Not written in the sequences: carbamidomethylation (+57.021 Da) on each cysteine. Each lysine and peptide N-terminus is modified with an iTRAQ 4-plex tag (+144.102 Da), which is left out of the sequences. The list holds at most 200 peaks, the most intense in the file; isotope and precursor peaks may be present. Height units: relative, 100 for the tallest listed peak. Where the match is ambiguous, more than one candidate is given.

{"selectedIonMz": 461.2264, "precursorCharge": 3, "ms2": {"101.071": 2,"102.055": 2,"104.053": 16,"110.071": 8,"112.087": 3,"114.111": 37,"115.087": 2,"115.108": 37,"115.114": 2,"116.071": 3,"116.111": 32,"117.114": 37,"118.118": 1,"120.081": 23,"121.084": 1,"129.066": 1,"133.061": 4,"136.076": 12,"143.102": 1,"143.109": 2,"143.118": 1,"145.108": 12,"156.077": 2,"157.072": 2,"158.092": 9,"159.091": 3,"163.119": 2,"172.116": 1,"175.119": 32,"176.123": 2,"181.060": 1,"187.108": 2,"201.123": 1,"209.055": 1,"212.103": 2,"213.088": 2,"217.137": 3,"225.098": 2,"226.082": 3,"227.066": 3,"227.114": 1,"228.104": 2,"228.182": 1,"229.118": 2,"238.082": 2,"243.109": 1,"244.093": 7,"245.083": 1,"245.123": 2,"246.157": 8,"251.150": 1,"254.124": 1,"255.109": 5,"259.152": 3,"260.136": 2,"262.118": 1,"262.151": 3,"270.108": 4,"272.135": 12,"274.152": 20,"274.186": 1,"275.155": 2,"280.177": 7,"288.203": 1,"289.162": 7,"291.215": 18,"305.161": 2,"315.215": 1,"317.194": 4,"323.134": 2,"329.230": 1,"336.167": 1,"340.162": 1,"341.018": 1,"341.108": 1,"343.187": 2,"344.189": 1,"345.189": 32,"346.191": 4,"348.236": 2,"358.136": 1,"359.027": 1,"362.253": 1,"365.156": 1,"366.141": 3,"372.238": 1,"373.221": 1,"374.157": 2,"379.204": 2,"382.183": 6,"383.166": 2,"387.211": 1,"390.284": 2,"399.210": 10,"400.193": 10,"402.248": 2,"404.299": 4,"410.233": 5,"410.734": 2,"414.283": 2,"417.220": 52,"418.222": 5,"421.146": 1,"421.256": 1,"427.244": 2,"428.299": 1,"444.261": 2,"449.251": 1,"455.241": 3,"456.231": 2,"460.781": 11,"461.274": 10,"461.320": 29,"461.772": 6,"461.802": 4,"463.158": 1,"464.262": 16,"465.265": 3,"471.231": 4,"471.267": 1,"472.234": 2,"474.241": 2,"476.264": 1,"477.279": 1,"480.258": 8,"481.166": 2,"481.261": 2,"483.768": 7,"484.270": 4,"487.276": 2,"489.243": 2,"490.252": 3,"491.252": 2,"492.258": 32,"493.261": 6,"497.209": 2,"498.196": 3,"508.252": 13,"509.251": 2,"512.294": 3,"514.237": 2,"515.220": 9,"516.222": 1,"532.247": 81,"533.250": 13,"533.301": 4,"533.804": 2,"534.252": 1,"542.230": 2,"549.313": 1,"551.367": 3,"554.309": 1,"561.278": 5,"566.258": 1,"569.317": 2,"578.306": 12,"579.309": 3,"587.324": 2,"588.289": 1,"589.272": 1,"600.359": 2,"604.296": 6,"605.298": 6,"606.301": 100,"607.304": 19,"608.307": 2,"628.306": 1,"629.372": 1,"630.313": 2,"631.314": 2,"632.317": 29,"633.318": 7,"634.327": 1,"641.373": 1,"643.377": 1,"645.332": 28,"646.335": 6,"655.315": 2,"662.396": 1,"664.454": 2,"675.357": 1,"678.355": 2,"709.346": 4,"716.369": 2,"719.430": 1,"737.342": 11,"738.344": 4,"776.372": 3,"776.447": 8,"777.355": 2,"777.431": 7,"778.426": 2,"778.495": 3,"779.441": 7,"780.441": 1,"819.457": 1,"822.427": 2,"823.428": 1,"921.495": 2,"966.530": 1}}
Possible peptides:
1) EAFNMIDQNR (prob. 99%)
Theoretical neutral mass: 1380.6578 Da
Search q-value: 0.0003
Measured neutral mass: 1380.657 Da
Order not fixed by the main ion series: none
Labelled peaks:
* 101.071 = imm. Q
* 102.055 = imm. E
* 104.053 = imm. M
* 112.087 = imm. R-NH3
* 114.111 = reporter
* 115.108 = reporter
* 115.114 = reporter
* 116.111 = reporter
* 117.114 = reporter
* 118.118 = reporter 13C
* 120.081 = imm. F
* 121.084 = imm. F 13C
* 145.108 = intact tag
* 158.092 = y1-NH3
* 175.119 = y1
* 176.123 = y1 13C
* 201.123 = int. ID-CO
* 229.118 = int. ID
* 243.109 = int. QN
* 244.093 = int. DQ
* 246.157 = a1
* 262.118 = int. FN
* 272.135 = y2-NH3
* 274.152 = b1
* 275.155 = b1 13C
* 289.162 = y2
* 317.194 = a2
* 345.189 = b2
* 346.191 = b2 13C
* 358.136 = int. DQN
* 399.210 = y3-H2O
* 400.193 = y3-NH3
* 417.220 = y3
* 418.222 = y3 13C
* 464.262 = a3
* 465.265 = a3 13C
* 492.258 = b3
* 493.261 = b3 13C
* 514.237 = y4-H2O
* 515.220 = y4-NH3
* 516.222 = y4-NH3 13C
* 532.247 = y4
* 533.250 = y4 13C
* 534.252 = y4 13C2
* 578.306 = a4
* 579.309 = a4 13C
* 588.289 = b4-H2O
* 589.272 = b4-NH3
* 606.301 = b4
* 607.304 = b4 13C
* 608.307 = b4 13C2
* 628.306 = y5-NH3
* 645.332 = y5
* 646.335 = y5 13C
* 709.346 = a5
* 737.342 = b5
* 738.344 = b5 13C
* 776.372 = y6

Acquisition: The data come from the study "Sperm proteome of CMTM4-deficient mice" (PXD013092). The sample originates from Mus musculus. Sample conditions: material: sperm; itraq mix: Cmtm4 knockout and wild type. enzyme=trypsin. For these measurements the instrument was Q Exactive.